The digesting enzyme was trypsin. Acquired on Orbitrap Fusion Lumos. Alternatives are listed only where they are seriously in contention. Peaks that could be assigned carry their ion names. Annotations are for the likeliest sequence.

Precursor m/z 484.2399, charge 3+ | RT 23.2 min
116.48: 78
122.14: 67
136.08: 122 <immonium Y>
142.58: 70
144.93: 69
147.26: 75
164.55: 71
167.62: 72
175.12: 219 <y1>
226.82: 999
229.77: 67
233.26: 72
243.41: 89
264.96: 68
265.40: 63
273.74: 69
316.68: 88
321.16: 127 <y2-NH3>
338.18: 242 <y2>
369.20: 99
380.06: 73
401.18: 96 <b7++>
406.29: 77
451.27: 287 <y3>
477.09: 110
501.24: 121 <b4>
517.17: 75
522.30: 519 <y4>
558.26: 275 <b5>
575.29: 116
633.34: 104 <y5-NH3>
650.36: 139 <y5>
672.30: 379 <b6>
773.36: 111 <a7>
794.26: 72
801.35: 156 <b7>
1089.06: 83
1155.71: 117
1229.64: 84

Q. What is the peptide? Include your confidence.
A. NRTEGNEQAIYR, probability 99%